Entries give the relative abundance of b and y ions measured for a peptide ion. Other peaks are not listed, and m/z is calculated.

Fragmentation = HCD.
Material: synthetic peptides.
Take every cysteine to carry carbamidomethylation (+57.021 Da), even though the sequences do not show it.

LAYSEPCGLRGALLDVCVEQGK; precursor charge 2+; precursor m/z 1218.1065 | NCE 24
204.134 ... 9% = y2
332.193 ... 36% = y3
461.235 ... 29% = y4
560.304 ... 12% = y5
564.266 ... 11% = b5
720.334 ... 31% = y6
819.403 ... 78% = y7
858.443 ... 6% = b16(2+)
934.430 ... 25% = y8
936.477 ... 100% = y17(2+)
938.458 ... 9% = b17(2+)
1044.514 ... 17% = y19(2+)
1047.514 ... 11% = y9
1116.543 ... 16% = b20(2+)
1126.046 ... 19% = y20(2+)
1145.054 ... 17% = b21(2+)
1147.556 ... 6% = b10
1160.598 ... 10% = y10
1161.564 ... 6% = y21(2+)
1275.615 ... 10% = b12
1288.657 ... 5% = y12
1388.699 ... 12% = b13
1501.783 ... 23% = b14
1616.810 ... 51% = b15
1715.879 ... 18% = b16
1871.947 ... 15% = y17
1974.978 ... 12% = b18

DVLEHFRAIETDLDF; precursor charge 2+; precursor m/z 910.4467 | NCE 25
166.086 ... 5% = y1
215.103 ... 10% = b2
281.113 ... 12% = y2
328.187 ... 9% = b3
394.197 ... 3% = y3
457.229 ... 4% = b4
509.224 ... 2% = y4
541.293 ... 3% = b9(2+)
594.288 ... 9% = b5
605.814 ... 9% = b10(2+)
610.272 ... 6% = y5
656.338 ... 10% = b11(2+)
682.336 ... 5% = y11(2+)
713.852 ... 76% = b12(2+)
739.314 ... 5% = y6
741.357 ... 7% = b6
746.857 ... 3% = y12(2+)
770.394 ... 38% = b13(2+)
803.399 ... 5% = y13(2+)
827.907 ... 100% = b14(2+)
852.399 ... 1% = y7
852.933 ... 3% = y14(2+)
897.458 ... 4% = b7
968.495 ... 3% = b8
1079.537 ... 5% = y9
1081.579 ... 16% = b9
1210.621 ... 9% = b10
1226.605 ... 6% = y10
1311.669 ... 2% = b11
1363.664 ... 6% = y11
1426.696 ... 4% = b12
1492.707 ... 3% = y12
1539.780 ... 2% = b13

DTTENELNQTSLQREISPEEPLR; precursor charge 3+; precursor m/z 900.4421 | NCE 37
175.119 ... 41% = y1
217.082 ... 16% = b2
288.203 ... 3% = y2
318.130 ... 3% = b3
370.701 ... 5% = y6(2+)
385.256 ... 66% = y3
447.172 ... 4% = b4
514.298 ... 39% = y4
561.215 ... 3% = b5
613.330 ... 7% = y10(2+)
643.341 ... 3% = y5
677.360 ... 13% = y11(2+)
690.258 ... 12% = b6
733.902 ... 13% = y12(2+)
740.394 ... 37% = y6
777.418 ... 34% = y13(2+)
827.426 ... 46% = y7
827.942 ... 42% = y14(2+)
891.971 ... 44% = y15(2+)
940.510 ... 38% = y8
948.992 ... 100% = y16(2+)
1005.534 ... 83% = y17(2+)
1069.552 ... 14% = y9
1070.056 ... 34% = y18(2+)
1127.077 ... 77% = y19(2+)
1191.598 ... 29% = y20(2+)
1242.122 ... 13% = y21(2+)

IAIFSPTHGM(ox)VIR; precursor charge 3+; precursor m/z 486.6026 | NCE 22
175.119 ... 1% = y1
185.128 ... 46% = b2
298.213 ... 11% = b3
364.697 ... 1% = y6(2+)
415.221 ... 1% = y7(2+)
445.281 ... 2% = b4
463.747 ... 20% = y8(2+)
507.263 ... 47% = y9(2+)
580.798 ... 81% = y10(2+)
591.328 ... 2% = y5
637.340 ... 100% = y11(2+)
672.858 ... 60% = y12(2+)
926.488 ... 3% = y8
1013.520 ... 1% = y9

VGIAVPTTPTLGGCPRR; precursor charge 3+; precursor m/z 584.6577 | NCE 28
270.181 ... 4% = b3
341.218 ... 10% = b4
440.287 ... 3% = b5
507.269 ... 2% = y9(2+)
557.793 ... 1% = y10(2+)
608.317 ... 2% = y11(2+)
656.843 ... 100% = y12(2+)
706.377 ... 13% = y13(2+)
741.896 ... 21% = y14(2+)
798.438 ... 2% = y15(2+)
826.949 ... 6% = y16(2+)

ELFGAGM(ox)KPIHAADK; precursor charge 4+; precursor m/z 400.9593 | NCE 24
147.113 ... 6% = y1
243.134 ... 3% = b2
262.140 ... 2% = y2
271.140 ... 5% = y5(2+)
333.177 ... 4% = y3
361.859 ... 13% = y10(3+)
376.208 ... 5% = y7(2+)
385.538 ... 16% = y11(3+)
404.214 ... 11% = y4
404.545 ... 100% = y12(3+)
440.256 ... 5% = y8(2+)
453.568 ... 58% = y13(3+)
513.774 ... 3% = y9(2+)
541.273 ... 5% = y5
542.284 ... 25% = y10(2+)
577.803 ... 13% = y11(2+)
606.314 ... 39% = y12(2+)
751.410 ... 9% = y7
879.505 ... 1% = y8

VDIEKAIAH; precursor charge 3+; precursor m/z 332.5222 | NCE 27
156.077 ... 100% = y1
215.103 ... 14% = b2
227.114 ... 37% = y2
270.169 ... 11% = y5(2+)
293.166 ... 2% = b5(2+)
328.187 ... 5% = b3
334.690 ... 18% = y6(2+)
340.198 ... 16% = y3
411.235 ... 46% = y4
539.330 ... 23% = y5
656.361 ... 3% = b6
668.373 ... 13% = y6

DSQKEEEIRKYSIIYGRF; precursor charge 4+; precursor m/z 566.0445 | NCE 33
166.086 ... 16% = y1
203.066 ... 4% = b2
271.640 ... 6% = y4(2+)
328.182 ... 4% = y5(2+)
331.125 ... 1% = b3
379.209 ... 26% = y3
472.610 ... 2% = y11(3+)
498.579 ... 1% = b12(3+)
509.771 ... 3% = y8(2+)
536.274 ... 3% = b13(3+)
542.272 ... 100% = y4
558.638 ... 10% = y13(3+)
588.262 ... 3% = b5
622.318 ... 3% = b10(2+)
644.351 ... 3% = y15(3+)
655.356 ... 35% = y5
703.849 ... 5% = b11(2+)
747.365 ... 8% = b12(2+)
768.440 ... 2% = y6
803.907 ... 10% = b13(2+)
837.454 ... 1% = y13(2+)
846.348 ... 2% = b7
860.449 ... 2% = b14(2+)
901.975 ... 1% = y14(2+)

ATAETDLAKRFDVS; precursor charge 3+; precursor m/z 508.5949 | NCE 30
106.050 ... 6% = y1
173.092 ... 28% = b2
205.118 ... 3% = y2
468.269 ... 5% = y8(2+)
525.783 ... 4% = y9(2+)
576.306 ... 24% = y10(2+)
623.315 ... 6% = y5
640.828 ... 29% = y11(2+)
676.346 ... 100% = y12(2+)
726.870 ... 22% = y13(2+)
751.410 ... 5% = y6
822.447 ... 8% = y7
935.531 ... 4% = y8
1050.558 ... 3% = y9
1151.605 ... 3% = y10

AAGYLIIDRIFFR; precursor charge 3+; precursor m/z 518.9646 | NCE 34
143.081 ... 18% = b2
175.119 ... 6% = y1
200.103 ... 6% = b3
322.187 ... 2% = y2
369.724 ... 21% = y5(2+)
427.238 ... 2% = y6(2+)
483.780 ... 13% = y7(2+)
540.322 ... 23% = y8(2+)
582.340 ... 2% = y4
596.864 ... 37% = y9(2+)
678.395 ... 14% = y10(2+)
706.906 ... 100% = y11(2+)
742.425 ... 23% = y12(2+)

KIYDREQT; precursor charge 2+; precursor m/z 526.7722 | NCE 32
242.186 ... 5% = b2
533.268 ... 2% = y4
648.295 ... 7% = y5
811.358 ... 100% = y6
924.442 ... 57% = y7

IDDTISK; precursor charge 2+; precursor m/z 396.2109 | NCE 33
147.113 ... 46% = y1
229.118 ... 10% = b2
234.145 ... 93% = y2
344.145 ... 4% = b3
347.229 ... 23% = y3
445.193 ... 7% = b4
448.277 ... 26% = y4
563.304 ... 34% = y5
678.330 ... 100% = y6

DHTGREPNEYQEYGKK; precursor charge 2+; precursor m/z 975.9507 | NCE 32
147.113 ... 10% = y1
253.093 ... 16% = b2
332.229 ... 13% = y3
495.293 ... 29% = y4
664.287 ... 14% = b11(2+)
728.808 ... 31% = b12(2+)
810.340 ... 12% = b13(2+)
849.908 ... 13% = y14(2+)
902.898 ... 25% = b15(2+)
918.437 ... 100% = y15(2+)
1036.444 ... 11% = b9
1199.508 ... 10% = b10
1327.566 ... 15% = b11
1456.609 ... 25% = b12
1619.672 ... 12% = b13

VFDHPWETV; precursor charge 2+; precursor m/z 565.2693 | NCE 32
110.071 ... 25% = Imm-H
118.086 ... 74% = y1
219.134 ... 94% = y2
247.144 ... 16% = b2
362.171 ... 4% = b3
391.685 ... 5% = b6(2+)
456.206 ... 7% = b7(2+)
499.230 ... 81% = b4
506.730 ... 10% = b8(2+)
596.283 ... 13% = b5
631.309 ... 19% = y5
768.367 ... 4% = y6
782.362 ... 44% = b6
883.394 ... 43% = y7
911.405 ... 100% = b7
1012.452 ... 42% = b8
1030.463 ... 16% = y8